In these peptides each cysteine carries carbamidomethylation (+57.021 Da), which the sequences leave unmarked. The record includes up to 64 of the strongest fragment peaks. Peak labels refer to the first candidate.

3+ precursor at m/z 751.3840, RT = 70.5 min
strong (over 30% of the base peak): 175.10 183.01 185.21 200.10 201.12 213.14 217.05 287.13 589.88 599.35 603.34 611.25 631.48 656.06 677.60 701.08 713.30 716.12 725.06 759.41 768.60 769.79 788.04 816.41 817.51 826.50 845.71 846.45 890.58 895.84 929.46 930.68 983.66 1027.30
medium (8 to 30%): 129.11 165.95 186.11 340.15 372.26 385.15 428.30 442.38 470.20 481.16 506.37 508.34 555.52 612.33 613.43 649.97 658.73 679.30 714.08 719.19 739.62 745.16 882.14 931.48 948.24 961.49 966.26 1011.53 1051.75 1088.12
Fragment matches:
* 175.10 = y1
* 631.48 = y6
* 768.60 = y7
* 442.38 = y8++
* 1011.53 = y10
* 506.37 = y10++
* 599.35 = y11++
* 656.06 = y12++
* 713.30 = y13++
* 769.79 = y14++
* 826.50 = y15++
* 890.58 = y16++
* 948.24 = y17++
* 983.66 = y18++
* 1027.30 = y19++
* 200.10 = b2
* 287.13 = b3
* 649.97 = b12++
* 340.15 = b4-H2O
* 385.15 = y3-NH3 or y7++
Candidate: AQSADQLIDIWGADHAGTVKR (confident)
Theoretical neutral mass: 2251.1345 Da
Precursor mass error: -1.9 ppm
Explained intensity: 36%
Bond coverage: 15 of 20
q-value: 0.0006
From protein: Arginine--tRNA ligase (argS, A0A7W7K5E0)
Residues: 342-362
Residues whose order the peaks leave open: A1-Q2, A16-K20

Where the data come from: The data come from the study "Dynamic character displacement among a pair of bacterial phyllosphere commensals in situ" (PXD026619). Species listed for the study: Rhizobium sp. Leaf68 and Sphingomonas sp. Leaf257. The protease used was trypsin. The spectra come from Orbitrap Fusion, and fragmentation was by HCD. Fragment m/z values are accurate only to about 0.5.